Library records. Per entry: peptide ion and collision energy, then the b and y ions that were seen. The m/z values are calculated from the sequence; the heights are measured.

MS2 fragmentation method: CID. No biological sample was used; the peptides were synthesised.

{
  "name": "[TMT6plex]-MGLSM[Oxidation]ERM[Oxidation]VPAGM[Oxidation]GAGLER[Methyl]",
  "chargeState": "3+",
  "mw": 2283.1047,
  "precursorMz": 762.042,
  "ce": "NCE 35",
  "mz": [318.177,361.211,382.192,418.232,431.261,446.221,488.283,494.748,525.767,531.316,559.320,599.285,616.341,617.800,618.348,648.819,695.850,697.346,732.864,765.384,820.398,834.893,863.403,877.405,891.435,894.426,898.922,927.433,933.947,962.458,983.975,988.488,1048.496,1050.527,1087.556,1234.592,1296.631,1390.693,1464.721,1668.778],
  "intensity": [5,21,3,9,3,1,8,30,18,17,21,28,29,27,13,36,92,50,23,5,23,18,15,14,2,27,21,28,7,41,18,50,100,10,12,4,2,2,4,2],
  "annotation": ["y_2","b_1","y_7²⁺","b_2","y_3","y_9²⁺","y_4","y_10²⁺","b_7²⁺","b_3","y_5","b_8²⁺","y_6","y_12²⁺","b_4","b_9²⁺","y_13²⁺","b_10²⁺","b_11²⁺","b_5","y_8","b_13²⁺","b_14²⁺","y_16²⁺","y_9","b_6","b_15²⁺","b_16²⁺","y_17²⁺","y_18²⁺","b_17²⁺","y_10","b_18²⁺","b_7","y_11","y_12","b_9","y_13","b_11","b_13"]
}

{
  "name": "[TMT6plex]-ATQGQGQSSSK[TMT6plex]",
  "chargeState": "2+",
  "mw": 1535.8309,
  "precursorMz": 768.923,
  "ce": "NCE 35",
  "mz": [301.207,376.276,402.255,411.730,463.308,504.270,530.314,550.340,587.335,637.372,715.394,822.452,900.474,950.510,987.506,1007.532,1074.538,1135.590,1161.570,1236.638],
  "intensity": [29,33,17,4,17,8,42,21,25,54,100,58,29,21,17,50,17,12,8,33],
  "annotation": ["b_1","y_1","b_2","y_6²⁺","y_2","y_8²⁺","b_3","y_3","b_4","y_4","b_5","y_6","b_7","y_7","b_8","y_8","b_9","y_9","b_10","y_10"]
}

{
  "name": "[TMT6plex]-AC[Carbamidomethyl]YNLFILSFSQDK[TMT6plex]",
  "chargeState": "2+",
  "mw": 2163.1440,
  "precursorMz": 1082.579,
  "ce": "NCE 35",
  "mz": [376.276,461.238,491.303,527.293,583.835,619.361,624.301,657.369,706.393,713.911,738.344,770.932,851.428,852.464,853.462,932.479,940.494,998.497,1053.578,1111.581,1166.662,1224.665,1311.697,1313.730,1426.814,1458.765,1540.857,1545.797,1673.856,1703.921,1788.883],
  "intensity": [81,17,12,2,3,7,10,4,23,3,50,5,68,24,32,9,77,82,100,52,58,44,18,56,16,2,6,5,6,7,50],
  "annotation": ["y_1","b_2","y_2","y_7²⁺","y_8²⁺","y_3","b_3","y_9²⁺","y_4","y_10²⁺","b_4","y_11²⁺","b_5","y_12²⁺","y_5","y_13²⁺","y_6","b_6","y_7","b_7","y_8","b_8","b_9","y_9","y_10","b_10","y_11","b_11","b_12","y_12","b_13"]
}

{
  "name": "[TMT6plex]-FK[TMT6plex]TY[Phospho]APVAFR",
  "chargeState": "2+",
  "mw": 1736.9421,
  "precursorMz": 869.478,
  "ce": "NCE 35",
  "mz": [322.187,377.239,393.224,492.293,575.309,589.346,623.836,660.383,673.370,681.363,708.888,734.497,782.422,835.544,903.412,1004.460,1078.574,1149.611,1246.664,1345.732,1361.718,1416.769,1563.838],
  "intensity": [14,13,76,2,10,34,6,23,33,33,42,36,40,10,12,32,8,29,4,100,27,22,32],
  "annotation": ["y_2","b_1","y_3","y_4","b_5²⁺","y_5","b_6²⁺","y_6","b_7²⁺","y_9²⁺","b_8²⁺","b_2","b_9²⁺","b_3","y_7","y_8","b_4","b_5","b_6","b_7","y_9","b_8","b_9"]
}

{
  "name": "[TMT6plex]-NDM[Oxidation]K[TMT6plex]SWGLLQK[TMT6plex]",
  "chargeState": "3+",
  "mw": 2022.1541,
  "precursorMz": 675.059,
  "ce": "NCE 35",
  "mz": [459.240,504.334,617.418,618.826,703.879,760.421,782.968,787.524,824.450],
  "intensity": [100,33,67,33,33,67,100,33,33],
  "annotation": ["b_2","y_2","y_3","b_6²⁺","b_8²⁺","b_9²⁺","y_9²⁺","y_5","b_10²⁺"]
}

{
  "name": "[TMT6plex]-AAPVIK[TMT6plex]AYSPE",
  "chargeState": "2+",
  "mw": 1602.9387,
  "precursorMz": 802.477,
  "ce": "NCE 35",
  "mz": [245.113,301.207,372.244,519.857,555.376,568.366,636.908,680.424,681.450,728.950,923.504,1036.588,1038.708,1109.745,1232.709,1272.808,1303.746,1359.840],
  "intensity": [1,8,11,11,15,4,34,100,22,2,6,3,2,1,17,1,5,2],
  "annotation": ["y_2","b_1","b_2","b_6²⁺","b_7²⁺","b_4","b_8²⁺","b_9²⁺","b_5","b_10²⁺","y_6","y_7","b_6","b_7","y_9","b_8","y_10","b_9"]
}

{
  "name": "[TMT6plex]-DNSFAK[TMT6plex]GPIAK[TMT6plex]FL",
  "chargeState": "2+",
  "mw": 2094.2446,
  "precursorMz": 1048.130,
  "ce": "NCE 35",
  "mz": [345.197,459.240,487.815,546.272,561.321,589.832,636.428,666.444,693.341,694.901,701.963,707.465,730.419,764.378,775.497,819.013,820.549,876.035,909.048,917.602,974.624,982.582,1121.635,1178.657,1331.881,1388.794,1402.919,1459.831,1549.987,1637.019,1751.062],
  "intensity": [8,2,1,6,2,2,11,8,8,5,5,16,6,8,10,8,3,100,76,42,49,55,32,12,10,12,13,8,4,3,6],
  "annotation": ["b_1","b_2","y_7²⁺","b_3","b_6²⁺","b_7²⁺","y_3","y_8²⁺","b_4","b_9²⁺","y_9²⁺","y_4","b_10²⁺","b_5","y_10²⁺","y_11²⁺","y_5","y_12²⁺","b_11²⁺","y_6","y_7","b_12²⁺","b_6","b_7","y_8","b_9","y_9","b_10","y_10","y_11","y_12"]
}

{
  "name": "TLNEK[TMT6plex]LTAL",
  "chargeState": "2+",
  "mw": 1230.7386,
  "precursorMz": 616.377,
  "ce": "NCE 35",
  "mz": [203.139,215.139,304.187,329.182,387.768,408.245,417.271,458.225,464.787,509.311,515.311,550.829,565.853,774.529,815.482,903.571,928.567,1017.614,1029.614],
  "intensity": [2,1,5,3,2,2,5,8,6,24,29,100,5,5,15,5,18,5,6],
  "annotation": ["y_2","b_2","y_3","b_3","y_5²⁺","b_5²⁺","y_4","b_4","b_6²⁺","y_7²⁺","b_7²⁺","b_8²⁺","y_8²⁺","y_5","b_5","y_6","b_6","y_7","b_7"]
}

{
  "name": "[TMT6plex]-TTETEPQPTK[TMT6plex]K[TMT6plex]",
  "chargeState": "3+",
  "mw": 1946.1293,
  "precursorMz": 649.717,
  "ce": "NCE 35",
  "mz": [331.218,367.270,376.276,417.794,432.266,466.321,530.350,561.308,578.876,643.398,662.356,693.922,733.534,758.443,786.438,791.398,808.967,834.581,888.451,931.634,1016.510,1059.693,1156.745],
  "intensity": [7,3,12,1,5,42,2,16,100,43,8,11,3,4,9,68,19,3,5,30,12,2,6],
  "annotation": ["b_1","y_2²⁺","y_1","y_3²⁺","b_2","y_4²⁺","y_5²⁺","b_3","y_6²⁺","y_7²⁺","b_4","y_8²⁺","y_2","y_9²⁺","b_10²⁺","b_5","y_10²⁺","y_3","b_6","y_4","b_7","y_5","y_6"]
}